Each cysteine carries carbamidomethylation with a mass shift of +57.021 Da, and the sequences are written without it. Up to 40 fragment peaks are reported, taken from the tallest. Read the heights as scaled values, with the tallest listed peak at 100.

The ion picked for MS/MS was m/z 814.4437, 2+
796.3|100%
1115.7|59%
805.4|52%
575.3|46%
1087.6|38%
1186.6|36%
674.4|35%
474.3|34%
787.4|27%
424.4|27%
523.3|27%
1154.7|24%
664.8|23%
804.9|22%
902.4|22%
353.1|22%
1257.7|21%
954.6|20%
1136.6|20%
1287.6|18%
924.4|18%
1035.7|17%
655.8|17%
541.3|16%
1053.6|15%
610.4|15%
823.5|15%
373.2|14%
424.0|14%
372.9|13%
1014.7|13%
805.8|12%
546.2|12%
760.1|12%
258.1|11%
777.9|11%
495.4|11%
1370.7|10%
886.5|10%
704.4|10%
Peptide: EQIAATQVIVTTPEK (firm)
Modifications: none; Chemical formula: C71H122N18O25; Calculated monoisotopic mass: 1626.8829 Da; Error: -6.1 ppm; Matched intensity: 52%; From protein: RNA helicase (AB1Y20_000349, A0AB34K638); Species: Prymnesium parvum; Order taken from the database: E1-Q2, P13-K15
What each peak is: 258.1 -> b2, 353.1 -> b3-H2O, 373.2 -> y3, 474.3 -> y4, 575.3 -> y5, 674.4 -> y6, 787.4 -> y7, 805.4 -> precursor-H2O++, 823.5 -> b8-H2O, 886.5 -> y8, 954.6 -> b9, 1014.7 -> y9, 1053.6 -> b10, 1115.7 -> y10, 1136.6 -> b11-H2O, 1154.7 -> b11, 1186.6 -> y11, 1257.7 -> y12, 1370.7 -> y13

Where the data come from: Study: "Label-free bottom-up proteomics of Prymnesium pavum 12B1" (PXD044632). Sample: Prymnesium parvum. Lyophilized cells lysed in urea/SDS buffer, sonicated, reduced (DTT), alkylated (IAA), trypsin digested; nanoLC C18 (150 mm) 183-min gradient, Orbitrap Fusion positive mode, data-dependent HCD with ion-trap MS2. The sample: strain: 12B1; material: lyophilized cell pellet; extract: tryptic peptides (urea/SDS lysate). Enzyme used for proteolysis: trypsin. Data were collected with CID fragmentation on Orbitrap Fusion. MS2 resolution: low (0.5 m/z tolerance).